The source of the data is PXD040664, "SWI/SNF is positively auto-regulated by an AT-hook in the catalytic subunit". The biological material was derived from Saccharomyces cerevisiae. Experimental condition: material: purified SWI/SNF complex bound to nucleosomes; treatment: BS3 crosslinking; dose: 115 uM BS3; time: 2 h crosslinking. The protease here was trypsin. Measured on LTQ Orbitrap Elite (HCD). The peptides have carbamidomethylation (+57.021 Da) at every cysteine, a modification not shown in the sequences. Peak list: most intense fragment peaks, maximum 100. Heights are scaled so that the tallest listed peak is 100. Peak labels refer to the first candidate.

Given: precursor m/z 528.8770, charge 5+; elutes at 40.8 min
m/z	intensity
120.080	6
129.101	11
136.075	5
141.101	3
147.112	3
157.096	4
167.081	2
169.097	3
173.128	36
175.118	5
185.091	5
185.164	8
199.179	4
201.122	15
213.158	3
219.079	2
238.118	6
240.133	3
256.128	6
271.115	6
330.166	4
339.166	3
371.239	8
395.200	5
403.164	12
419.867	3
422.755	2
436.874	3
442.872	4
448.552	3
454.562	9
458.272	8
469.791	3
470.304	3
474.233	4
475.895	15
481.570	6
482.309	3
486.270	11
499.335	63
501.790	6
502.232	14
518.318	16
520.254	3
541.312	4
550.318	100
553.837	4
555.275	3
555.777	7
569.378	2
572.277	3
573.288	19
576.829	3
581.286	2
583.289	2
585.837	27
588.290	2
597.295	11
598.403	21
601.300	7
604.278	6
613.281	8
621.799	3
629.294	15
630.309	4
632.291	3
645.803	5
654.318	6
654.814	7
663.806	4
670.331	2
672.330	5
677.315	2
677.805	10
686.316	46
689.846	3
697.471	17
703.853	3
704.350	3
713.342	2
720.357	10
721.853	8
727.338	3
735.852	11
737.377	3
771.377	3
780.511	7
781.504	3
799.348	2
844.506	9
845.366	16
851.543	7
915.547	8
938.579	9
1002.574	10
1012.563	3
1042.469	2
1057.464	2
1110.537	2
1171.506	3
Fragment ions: 550.318 -> y10++ | 499.335 -> y4 | 686.316 -> b11++ | 173.128 -> a2 | 585.837 -> y11++ | 598.403 -> y5 | 573.288 -> b5 | 697.471 -> y6 | 518.318 -> y10-CH4SO++ | 629.294 -> b10++ | 201.122 -> b2 | 502.232 -> int(PSAM[Oxidation]V) | 403.164 -> int(PSAM[Oxidation]) | 129.101 -> y1-H2O | 735.852 -> b12++ | 677.805 -> b11-NH3++ | 1002.574 -> y9 | 720.357 -> b6 | 938.579 -> y9-CH4SO | 844.506 -> y7 | 458.272 -> y8++ | 915.547 -> y8 | 555.777 -> b9++ | 601.300 -> int(PSAM[Oxidation]VV) | 851.543 -> y8-CH4SO | 780.511 -> y7-CH4SO | 120.080 -> immonium F | 238.118 -> int(APS-H2O) | 256.128 -> int(APS) | 501.790 -> y9++ | 185.091 -> int(PS) | 553.837 -> y11-CH4SO++ | 541.312 -> y10-H2O++ | 330.166 -> b3 | 157.096 -> int(PS-CO) | 141.101 -> int(AP-CO) | 469.791 -> y9-CH4SO++ | 555.275 -> b5-H2O | 727.338 -> b12-NH3++ | 482.309 -> y4-NH3 | 169.097 -> int(AP) | 147.112 -> y1 | 576.829 -> y11-H2O++ | 419.867 -> b10+++ | 167.081 -> int(PS-H2O) | 1110.537 -> b9 | 219.079 -> int(AM[Oxidation]) | 422.755 -> y7++ | 677.315 -> b11-H2O++
Putative peptide: SLEKDFKFDM[Oxidation]NVAPSAM[Oxidation]VVPVRK
Certainty: confident
Next best: nothing close
Modified residues: oxidation on M10 and oxidation on M17 | Explained intensity: 71% | Bonds covered: 16 of 22 | Neutral mass: 2639.349 Da